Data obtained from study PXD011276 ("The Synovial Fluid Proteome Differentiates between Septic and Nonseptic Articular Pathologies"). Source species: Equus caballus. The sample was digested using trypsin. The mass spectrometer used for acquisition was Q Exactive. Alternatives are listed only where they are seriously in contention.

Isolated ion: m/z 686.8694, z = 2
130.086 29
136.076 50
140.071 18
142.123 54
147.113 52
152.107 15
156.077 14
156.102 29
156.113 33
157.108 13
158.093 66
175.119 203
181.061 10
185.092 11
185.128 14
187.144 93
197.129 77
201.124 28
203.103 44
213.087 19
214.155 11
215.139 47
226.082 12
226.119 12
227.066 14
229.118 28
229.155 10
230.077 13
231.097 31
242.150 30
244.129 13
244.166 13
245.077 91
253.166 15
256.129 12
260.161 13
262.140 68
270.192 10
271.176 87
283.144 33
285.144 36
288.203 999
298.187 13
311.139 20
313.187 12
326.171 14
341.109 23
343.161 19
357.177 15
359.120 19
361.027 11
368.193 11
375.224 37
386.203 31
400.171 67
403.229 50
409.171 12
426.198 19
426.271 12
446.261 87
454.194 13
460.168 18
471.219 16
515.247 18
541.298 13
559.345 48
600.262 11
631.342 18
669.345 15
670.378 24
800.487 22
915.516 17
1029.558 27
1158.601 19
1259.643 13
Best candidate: ITENDIQIALDK (confidence 0.99)
Calculated monoisotopic mass: 1371.7246 Da
Error: -0.2 ppm
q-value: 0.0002
Taxon: Equus caballus
Neutral mass: 1371.724 Da
Annotated peaks: a2 187.144, y4 446.261, b2-H2O 197.129, y2 262.140, y1 147.113, y5 559.345, b2 215.139, y3 375.224, y1-NH3 130.086, y9 1029.558, y6-NH3 670.378, internal-END-H2O 341.109, y7 800.487, y10 1158.601, internal-END 359.120, internal-NDI 343.161, internal-TEND 460.168, y8 915.516, internal-NDIQ 471.219, internal-DIQ 357.177, b3-H2O 326.171, y11 1259.643, y2-H2O 244.129, internal-QIA 313.187, internal-IQIA 426.271